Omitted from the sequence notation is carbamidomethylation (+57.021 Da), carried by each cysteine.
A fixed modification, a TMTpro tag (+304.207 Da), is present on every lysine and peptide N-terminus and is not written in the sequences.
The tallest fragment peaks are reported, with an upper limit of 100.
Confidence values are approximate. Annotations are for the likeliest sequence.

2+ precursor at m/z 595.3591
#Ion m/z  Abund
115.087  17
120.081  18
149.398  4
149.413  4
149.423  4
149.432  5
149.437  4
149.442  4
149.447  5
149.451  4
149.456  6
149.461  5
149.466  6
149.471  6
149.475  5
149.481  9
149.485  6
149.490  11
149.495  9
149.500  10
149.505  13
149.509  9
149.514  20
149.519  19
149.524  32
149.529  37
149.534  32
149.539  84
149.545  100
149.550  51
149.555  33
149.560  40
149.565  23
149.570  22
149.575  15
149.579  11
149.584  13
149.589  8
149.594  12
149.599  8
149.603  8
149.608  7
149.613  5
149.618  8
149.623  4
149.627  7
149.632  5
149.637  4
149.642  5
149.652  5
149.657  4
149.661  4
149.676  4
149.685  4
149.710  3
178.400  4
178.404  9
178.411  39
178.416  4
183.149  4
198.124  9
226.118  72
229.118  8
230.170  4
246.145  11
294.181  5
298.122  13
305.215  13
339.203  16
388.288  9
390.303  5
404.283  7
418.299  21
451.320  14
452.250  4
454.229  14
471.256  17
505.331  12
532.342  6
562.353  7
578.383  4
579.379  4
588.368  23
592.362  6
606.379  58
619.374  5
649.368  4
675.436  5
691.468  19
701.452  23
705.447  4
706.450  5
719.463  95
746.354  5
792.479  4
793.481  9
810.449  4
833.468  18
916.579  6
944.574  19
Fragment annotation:
y2 246.145
y4 471.256
b1 418.299
b2 505.331
b3 606.379
b4 719.463
b6 944.574
y2-NH3 229.118
y4-NH3 454.229
b3-H2O 588.368
b4-H2O 701.452
a1 390.303
a3 578.383
a4 691.468
a6 916.579
int(LPQ) 339.203
intact tag 305.215
Best candidate: ISTLPQLN
Conf.: 0.95
Modified residues: only the fixed ones | Molecular formula: C47[13C]7H93N11[15N]2O16 | Calculated monoisotopic mass: 1188.7039 Da | Error: -0.2 ppm | Intensity explained: 25% | Cleavages seen: 5 of 7 | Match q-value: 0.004 | Species: Homo sapiens | Cleavage: one end was not made by the enzyme | Order not shown by the fragments: P5-Q6, L7-N8

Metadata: Derived from Homo sapiens. Recorded for this sample: strain: HCT116; material: cell lysate; extract: soluble fraction after 48-58 °C heat gradient; multiplexed treatments: water control, O-acetyl-ADP-ribose, ADP-ribose, nicotinamide, NAD, AMP (1 mM each). Digestion was done with trypsin. Setup: Orbitrap Fusion Lumos, HCD.